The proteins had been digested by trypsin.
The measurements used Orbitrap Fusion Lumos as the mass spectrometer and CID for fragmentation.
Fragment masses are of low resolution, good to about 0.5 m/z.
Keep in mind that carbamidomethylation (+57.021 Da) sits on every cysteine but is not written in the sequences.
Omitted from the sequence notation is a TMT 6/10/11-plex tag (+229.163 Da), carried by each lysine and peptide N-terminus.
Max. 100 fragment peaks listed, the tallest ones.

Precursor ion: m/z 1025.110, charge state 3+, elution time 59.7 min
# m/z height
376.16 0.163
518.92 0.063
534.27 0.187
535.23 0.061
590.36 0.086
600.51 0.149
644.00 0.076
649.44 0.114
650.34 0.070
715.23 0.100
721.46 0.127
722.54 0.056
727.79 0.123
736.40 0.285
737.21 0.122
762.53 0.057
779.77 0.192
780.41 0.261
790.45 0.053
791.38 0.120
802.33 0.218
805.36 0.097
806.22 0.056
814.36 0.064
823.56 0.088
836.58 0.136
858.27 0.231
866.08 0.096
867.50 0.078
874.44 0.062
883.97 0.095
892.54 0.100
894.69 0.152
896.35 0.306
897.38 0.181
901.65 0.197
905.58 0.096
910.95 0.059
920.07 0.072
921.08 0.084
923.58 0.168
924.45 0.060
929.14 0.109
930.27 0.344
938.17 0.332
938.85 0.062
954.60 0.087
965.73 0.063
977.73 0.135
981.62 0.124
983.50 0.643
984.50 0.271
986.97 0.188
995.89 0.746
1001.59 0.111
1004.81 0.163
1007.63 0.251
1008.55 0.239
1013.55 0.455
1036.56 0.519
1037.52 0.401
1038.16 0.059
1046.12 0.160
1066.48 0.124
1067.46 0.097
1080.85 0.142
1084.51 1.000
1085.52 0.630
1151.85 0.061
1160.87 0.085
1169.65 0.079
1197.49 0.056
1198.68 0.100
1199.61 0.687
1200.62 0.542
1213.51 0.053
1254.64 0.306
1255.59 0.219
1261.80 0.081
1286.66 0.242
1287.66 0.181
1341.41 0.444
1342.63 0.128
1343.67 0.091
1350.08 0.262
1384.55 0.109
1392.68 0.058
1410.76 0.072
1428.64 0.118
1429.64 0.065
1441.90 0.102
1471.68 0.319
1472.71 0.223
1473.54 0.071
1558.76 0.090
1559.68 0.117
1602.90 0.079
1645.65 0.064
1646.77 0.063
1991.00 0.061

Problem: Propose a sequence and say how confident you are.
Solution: {"ASDSMDSLYSGQSSSSGITSCSDGTSNR": "99%"}

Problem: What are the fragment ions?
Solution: y_10 = 1084.51, b_18^2+ = 995.89, b_9 = 1199.61, y_9 = 983.50, y_10 13C = 1085.52, b_9 13C = 1200.62, b_8 = 1036.56, b_8 13C = 1037.52, b_17-H2O^2+ = 930.27, y_19^2+ = 938.17, b_12 = 1471.68, y_8 = 896.35, y_12 = 1254.64, y_7 = 736.40, y_9 13C = 984.50, b_10 = 1286.66, b_12 13C = 1472.71, y_12 13C = 1255.59, y_16^2+ = 802.33, b_16-H2O^2+ = 901.65, y_5 = 534.27, y_8 13C = 897.38, b_10 13C = 1287.66, b_7 = 923.58, y_3 = 376.16, b_19^2+ = 1046.12, y_18^2+ = 894.69, b_9^2+ = 600.51, b_5 = 721.46, y_10-H2O = 1066.48, y_7 13C = 737.21, y_14 = 1428.64, y_6 = 649.44, y_19-H2O^2+ = 929.14, y_14^2+ = 715.23, y_17^2+ = 866.08, b_13 = 1558.76, b_14^2+ = 823.56, b_4 = 590.36, b_23-H2O^2+ = 1261.80, y_16 = 1602.90, b_21^2+ = 1169.65, b_10^2+ = 644.00, y_14 13C = 1429.64, b_14-H2O^2+ = 814.36, b_14 = 1645.65, b_14 13C = 1646.77, b_8^2+ = 518.92, b_17^2+ = 938.85, y_5 13C = 535.23, b_7 13C = 924.45, y_11 = 1197.49, b_5 13C = 722.54

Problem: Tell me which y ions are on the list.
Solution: y3, y5, y6, y7, y8, y9, y10, y11, y12, y14, y16, y17, y18 and y19.

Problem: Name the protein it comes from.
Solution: SAM domain-containing protein SAMSN-1 (SAMSN1, Q9NSI8), residues 122 to 149.

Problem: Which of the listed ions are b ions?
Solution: b4, b5, b7, b8, b9, b10, b12, b13, b14, b17, b18, b19 and b21.